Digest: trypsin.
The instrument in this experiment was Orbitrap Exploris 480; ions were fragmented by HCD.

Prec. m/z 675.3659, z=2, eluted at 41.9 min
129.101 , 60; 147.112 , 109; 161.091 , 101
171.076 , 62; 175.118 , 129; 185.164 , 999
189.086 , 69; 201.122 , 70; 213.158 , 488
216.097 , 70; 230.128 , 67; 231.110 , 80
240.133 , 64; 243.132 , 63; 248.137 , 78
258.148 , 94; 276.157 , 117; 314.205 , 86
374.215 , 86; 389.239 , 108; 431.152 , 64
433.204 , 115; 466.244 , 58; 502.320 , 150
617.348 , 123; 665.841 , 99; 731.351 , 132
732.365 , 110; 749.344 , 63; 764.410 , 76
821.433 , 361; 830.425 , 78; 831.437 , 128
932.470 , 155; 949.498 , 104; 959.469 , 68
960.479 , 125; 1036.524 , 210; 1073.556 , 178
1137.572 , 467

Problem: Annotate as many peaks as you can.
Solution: y1 (147.112); y2 (276.157); y3 (389.239); y4 (502.320); y5 (617.348); y6 (764.410); y7 (821.433); y8 (949.498); y9 (1036.524); y10 (1137.572); b2 (213.158); b3 (314.205); y1-H2O (129.101); y8-NH3 (932.470); y8-H2O 2+ (466.244); a2 (185.164); internal TS-CO (161.091); internal TS-H2O (171.076); internal TS (189.086); internal VT (201.122); internal SQ (216.097); internal IE (243.132); internal GFDL (433.204)

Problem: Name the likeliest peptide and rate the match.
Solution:
#1 LVTSQGFDLIEK	99%